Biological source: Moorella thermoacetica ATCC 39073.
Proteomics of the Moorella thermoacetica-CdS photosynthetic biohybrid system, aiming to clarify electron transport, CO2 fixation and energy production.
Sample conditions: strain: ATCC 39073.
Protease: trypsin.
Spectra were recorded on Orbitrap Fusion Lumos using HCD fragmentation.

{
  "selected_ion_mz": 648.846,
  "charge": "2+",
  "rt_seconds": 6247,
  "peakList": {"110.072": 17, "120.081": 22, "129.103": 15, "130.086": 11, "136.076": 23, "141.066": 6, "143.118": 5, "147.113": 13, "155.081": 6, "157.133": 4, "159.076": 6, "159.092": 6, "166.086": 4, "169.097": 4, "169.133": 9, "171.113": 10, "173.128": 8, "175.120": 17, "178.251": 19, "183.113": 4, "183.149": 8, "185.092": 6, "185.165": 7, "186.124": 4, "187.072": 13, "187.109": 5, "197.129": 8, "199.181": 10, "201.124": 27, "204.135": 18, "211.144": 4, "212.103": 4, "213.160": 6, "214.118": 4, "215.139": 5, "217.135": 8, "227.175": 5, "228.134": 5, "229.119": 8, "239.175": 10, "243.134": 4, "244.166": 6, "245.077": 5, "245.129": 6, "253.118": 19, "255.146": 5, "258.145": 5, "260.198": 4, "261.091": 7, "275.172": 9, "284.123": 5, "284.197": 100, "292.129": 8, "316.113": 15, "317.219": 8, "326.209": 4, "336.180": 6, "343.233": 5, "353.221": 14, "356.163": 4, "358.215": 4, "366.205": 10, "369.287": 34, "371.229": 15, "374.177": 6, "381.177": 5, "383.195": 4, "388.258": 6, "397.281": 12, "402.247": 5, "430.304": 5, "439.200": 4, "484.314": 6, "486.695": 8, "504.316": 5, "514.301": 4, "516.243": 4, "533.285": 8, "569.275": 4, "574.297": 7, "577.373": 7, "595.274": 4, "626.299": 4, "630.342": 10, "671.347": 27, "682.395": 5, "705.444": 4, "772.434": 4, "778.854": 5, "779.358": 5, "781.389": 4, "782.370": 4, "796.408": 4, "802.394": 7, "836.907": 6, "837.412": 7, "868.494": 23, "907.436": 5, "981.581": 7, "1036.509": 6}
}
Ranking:
  ADEIYQFLLGK, very high, 99%
Formula: C61H93N13O18 | Theoretical neutral mass: 1295.6762 Da | Explained intensity: 34% | Bonds covered: 9 of 10 | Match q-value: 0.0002 | Measured neutral mass: 1295.677 Da
Fragment matches: {"120.08": "immonium F", "129.10": "y1-18", "130.09": "y1-17", "136.08": "immonium Y", "147.11": "y1", "159.08": "a2", "186.12": "y2-18", "187.07": "b2", "187.11": "y2-17", "204.14": "y2", "284.20": "int LLG", "316.11": "b3", "317.22": "y3", "353.22": "y6^2", "430.30": "y4", "439.20": "int YQF", "577.37": "y5", "868.49": "y7", "981.58": "y8"}